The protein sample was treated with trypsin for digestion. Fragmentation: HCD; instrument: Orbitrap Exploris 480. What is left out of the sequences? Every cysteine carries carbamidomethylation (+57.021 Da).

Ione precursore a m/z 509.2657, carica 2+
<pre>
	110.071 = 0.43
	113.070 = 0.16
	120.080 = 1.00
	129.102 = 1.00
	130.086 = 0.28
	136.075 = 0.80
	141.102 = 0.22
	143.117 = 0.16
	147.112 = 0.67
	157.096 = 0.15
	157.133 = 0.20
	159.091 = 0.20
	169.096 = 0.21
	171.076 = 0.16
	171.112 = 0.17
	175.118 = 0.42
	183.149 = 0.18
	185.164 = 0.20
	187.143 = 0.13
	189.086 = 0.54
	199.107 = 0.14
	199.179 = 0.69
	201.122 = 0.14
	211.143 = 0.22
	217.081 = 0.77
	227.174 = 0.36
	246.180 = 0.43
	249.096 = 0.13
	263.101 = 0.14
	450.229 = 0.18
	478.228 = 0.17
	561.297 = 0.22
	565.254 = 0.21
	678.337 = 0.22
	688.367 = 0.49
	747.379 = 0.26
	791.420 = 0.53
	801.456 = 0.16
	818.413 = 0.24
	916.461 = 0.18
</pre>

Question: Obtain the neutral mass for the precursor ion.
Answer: That works out to 1016.517 Da: (m/z − 1.00728) × 2.

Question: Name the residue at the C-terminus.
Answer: K = lysine.

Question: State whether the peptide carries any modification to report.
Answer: Negative.

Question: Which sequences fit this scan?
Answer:
#1 SELPLMAEK (0.99)

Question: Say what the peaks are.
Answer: 129.102 = y1-18, 130.086 = y1-17, 147.112 = y1, 189.086 = a2, 217.081 = b2, 478.228 = y4, 688.367 = y6, 801.456 = y7

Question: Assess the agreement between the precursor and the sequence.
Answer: The error is -4.3 ppm relative to the theoretical m/z of 509.2679.

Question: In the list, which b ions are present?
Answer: b2.

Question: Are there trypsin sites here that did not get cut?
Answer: No missed sites.